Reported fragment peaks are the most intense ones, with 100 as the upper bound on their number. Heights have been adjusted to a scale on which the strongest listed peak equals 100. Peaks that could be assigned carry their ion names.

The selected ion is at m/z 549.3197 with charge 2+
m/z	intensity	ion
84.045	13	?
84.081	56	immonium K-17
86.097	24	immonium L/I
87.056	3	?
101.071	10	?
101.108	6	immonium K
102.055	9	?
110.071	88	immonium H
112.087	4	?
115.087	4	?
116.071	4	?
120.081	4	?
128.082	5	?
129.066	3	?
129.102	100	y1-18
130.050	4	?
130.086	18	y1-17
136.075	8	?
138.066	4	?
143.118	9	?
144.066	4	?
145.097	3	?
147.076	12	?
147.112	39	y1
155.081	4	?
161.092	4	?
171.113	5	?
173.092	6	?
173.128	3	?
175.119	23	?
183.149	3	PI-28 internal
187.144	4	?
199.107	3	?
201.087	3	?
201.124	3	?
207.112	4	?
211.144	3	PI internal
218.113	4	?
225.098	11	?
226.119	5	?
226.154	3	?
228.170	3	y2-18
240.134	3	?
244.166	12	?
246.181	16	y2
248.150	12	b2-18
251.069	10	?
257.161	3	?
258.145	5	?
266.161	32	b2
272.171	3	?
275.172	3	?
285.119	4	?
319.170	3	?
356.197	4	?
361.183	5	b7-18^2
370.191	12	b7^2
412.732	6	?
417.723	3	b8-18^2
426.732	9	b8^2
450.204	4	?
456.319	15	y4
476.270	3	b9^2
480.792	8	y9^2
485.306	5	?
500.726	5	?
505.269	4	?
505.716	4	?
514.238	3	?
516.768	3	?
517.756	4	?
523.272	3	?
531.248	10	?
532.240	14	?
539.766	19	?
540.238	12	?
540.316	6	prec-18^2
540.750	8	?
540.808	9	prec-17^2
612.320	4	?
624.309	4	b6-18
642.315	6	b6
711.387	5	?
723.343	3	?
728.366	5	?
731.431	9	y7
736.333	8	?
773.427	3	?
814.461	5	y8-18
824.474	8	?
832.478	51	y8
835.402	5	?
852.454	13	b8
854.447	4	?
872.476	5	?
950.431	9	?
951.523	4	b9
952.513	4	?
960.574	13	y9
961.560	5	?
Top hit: HKTSTSPIVK
Estimated probability: 99%
Modified residues: none; Chemical formula: C48H84N14O15; Theoretical neutral mass: 1096.6241 Da; Matched intensity: 58%; Bond coverage: 7 of 9; Termini: one end was not made by the enzyme; Stretches of unproven order: S4-S6

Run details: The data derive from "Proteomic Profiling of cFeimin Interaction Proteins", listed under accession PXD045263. The sample was obtained from Homo sapiens. Sample details: strain: HSkMC; material: skeletal muscle cells; genotype: overexpression of Flag-tagged cFeimin; treatment: adenoviral infection; bait Flag-cFeimin; time: 48 h differentiation; extract: anti-Flag (DYKDDDK) agarose pull-down; fraction: gel region 75-150 kDa. Protease used: trypsin. Acquisition: HCD on Orbitrap Fusion.